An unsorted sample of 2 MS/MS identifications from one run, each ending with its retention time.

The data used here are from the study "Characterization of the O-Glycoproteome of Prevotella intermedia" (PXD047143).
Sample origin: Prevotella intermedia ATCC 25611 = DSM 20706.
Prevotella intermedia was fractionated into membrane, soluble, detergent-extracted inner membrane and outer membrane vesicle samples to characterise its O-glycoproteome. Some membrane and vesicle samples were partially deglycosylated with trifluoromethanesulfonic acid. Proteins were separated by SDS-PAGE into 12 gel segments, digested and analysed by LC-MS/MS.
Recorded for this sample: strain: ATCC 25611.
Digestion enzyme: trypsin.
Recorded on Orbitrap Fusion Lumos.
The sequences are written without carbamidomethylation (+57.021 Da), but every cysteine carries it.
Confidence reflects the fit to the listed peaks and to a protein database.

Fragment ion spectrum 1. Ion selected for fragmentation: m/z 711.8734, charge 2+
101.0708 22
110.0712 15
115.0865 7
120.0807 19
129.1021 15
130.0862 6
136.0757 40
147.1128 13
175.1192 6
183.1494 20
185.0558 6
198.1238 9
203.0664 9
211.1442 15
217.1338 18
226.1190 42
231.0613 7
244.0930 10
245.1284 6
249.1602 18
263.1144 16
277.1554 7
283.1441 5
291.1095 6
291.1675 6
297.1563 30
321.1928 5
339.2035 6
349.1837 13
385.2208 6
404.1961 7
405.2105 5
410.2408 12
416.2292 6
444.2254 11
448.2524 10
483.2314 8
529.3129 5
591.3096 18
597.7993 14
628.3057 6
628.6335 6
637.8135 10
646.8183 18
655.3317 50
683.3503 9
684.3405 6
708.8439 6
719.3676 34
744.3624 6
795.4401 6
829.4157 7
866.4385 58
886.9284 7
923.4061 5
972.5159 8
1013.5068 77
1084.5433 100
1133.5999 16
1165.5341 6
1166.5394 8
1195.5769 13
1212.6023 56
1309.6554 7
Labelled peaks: 175.1192 [y1], 349.1837 [y3], 448.2524 [y4], 591.3096 [y5], 719.3676 [y6], 866.4385 [y7], 1013.5068 [y8], 1084.5433 [y9], 1212.6023 [y10], 1309.6554 [y11], 655.3317 [y11²⁺], 211.1442 [b2], 339.2035 [b3], 410.2408 [b4], 1195.5769 [y10-NH3], 597.7993 [y10-H2O²⁺], 646.8183 [y11-NH3²⁺], 321.1928 [b3-H2O], 183.1494 [a2], 198.1238 [int(PQ-CO)], 226.1190 [int(PQ)], 297.1563 [int(PQA)], 444.2254 [int(PQAF)], 101.0708 [Imm-Q], 120.0807 [Imm-F]
Top hit: LPQAFFQE(+14.02)VSSR (90%)
Recorded at 43.0 min

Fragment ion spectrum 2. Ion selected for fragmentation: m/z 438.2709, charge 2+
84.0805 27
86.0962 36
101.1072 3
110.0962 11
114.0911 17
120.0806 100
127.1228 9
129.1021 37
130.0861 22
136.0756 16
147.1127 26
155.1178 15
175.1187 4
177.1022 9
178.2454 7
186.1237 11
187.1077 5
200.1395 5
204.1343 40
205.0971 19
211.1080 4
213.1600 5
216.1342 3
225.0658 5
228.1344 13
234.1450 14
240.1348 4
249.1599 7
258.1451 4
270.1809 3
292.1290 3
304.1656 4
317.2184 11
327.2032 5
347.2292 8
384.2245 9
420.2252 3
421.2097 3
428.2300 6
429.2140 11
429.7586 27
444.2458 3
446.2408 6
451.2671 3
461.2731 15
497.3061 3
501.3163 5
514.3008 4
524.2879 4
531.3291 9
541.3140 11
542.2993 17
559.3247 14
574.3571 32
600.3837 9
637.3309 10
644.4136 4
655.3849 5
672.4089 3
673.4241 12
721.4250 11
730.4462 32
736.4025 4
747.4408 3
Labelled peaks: 147.1127 [y1], 204.1343 [y2], 317.2184 [y3], 574.3571 [y6], 721.4250 [y7], 155.1178 [b1], 446.2408 [b4], 559.3247 [b5], 672.4089 [b6], 129.1021 [y1-H2O], 130.0861 [y1-NH3], 186.1237 [y2-H2O], 187.1077 [y2-NH3], 428.2300 [b4-H2O], 429.2140 [b4-NH3], 541.3140 [b5-H2O], 542.2993 [b5-NH3], 655.3849 [b6-NH3], 127.1228 [a1], 531.3291 [a5], 644.4136 [a6], 429.7586 [parent-NH3²⁺], 177.1022 [int(FG-CO)], 205.0971 [int(FG)], 240.1348 [int(GSI-H2O)], 258.1451 [int(GSI)], 292.1290 [int(FGS)], 84.0805 [Imm-K-NH3], 86.0962 [Imm-L/I], 101.1072 [Imm-K], 120.0806 [Imm-F]
Top hit: (+26.02)-KFGSILGK (90%)
Recorded at 33.6 min